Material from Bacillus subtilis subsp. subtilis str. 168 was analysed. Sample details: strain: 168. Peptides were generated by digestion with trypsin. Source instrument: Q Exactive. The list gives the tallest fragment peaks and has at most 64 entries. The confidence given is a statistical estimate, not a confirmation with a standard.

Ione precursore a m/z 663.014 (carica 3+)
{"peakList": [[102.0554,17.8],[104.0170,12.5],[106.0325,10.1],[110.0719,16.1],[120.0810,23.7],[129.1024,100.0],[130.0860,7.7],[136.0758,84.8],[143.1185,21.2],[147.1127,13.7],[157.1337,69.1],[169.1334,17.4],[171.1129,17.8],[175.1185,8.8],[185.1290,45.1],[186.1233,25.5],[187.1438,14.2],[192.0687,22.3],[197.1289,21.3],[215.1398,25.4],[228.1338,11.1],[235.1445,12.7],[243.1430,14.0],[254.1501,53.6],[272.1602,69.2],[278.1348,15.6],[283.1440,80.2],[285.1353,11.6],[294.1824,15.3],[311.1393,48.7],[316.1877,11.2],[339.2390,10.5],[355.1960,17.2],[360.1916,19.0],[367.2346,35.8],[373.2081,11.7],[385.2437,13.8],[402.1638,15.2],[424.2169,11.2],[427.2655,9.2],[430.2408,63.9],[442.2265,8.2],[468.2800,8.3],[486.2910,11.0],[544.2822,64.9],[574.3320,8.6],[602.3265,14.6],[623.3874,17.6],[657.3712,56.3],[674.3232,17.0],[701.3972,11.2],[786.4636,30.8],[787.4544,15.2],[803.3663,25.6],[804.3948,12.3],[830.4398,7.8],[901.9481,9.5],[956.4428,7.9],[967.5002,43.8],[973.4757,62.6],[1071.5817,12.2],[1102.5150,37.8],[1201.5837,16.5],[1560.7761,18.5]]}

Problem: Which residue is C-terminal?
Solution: Lysine [K].

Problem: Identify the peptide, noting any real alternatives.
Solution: {"LAGGKPVYVEGLEENHFK": "99%"}

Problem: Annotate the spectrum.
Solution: imm. E (102.06); imm. H (110.07); imm. F (120.08); y_1-H2O (129.10); y_1-NH3 (130.09); imm. Y (136.08); y_1 (147.11); a_2 (157.13); b_2 (185.13); int. GGK (243.14); b_6-NH3++ (254.15); y_2 (294.18); int. PVY (360.19); b_5 (427.27); b_7 (623.39); y_5 (674.32); b_8 (786.46); y_6 (803.37); y_16++ (901.95); y_8-NH3 (956.44); y_8 (973.48); b_11 (1071.58); y_9 (1102.52); y_10 (1201.58); y_13 (1560.78)

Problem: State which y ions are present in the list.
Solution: y1, y2, y5, y6, y8, y9, y10, y13 and y16.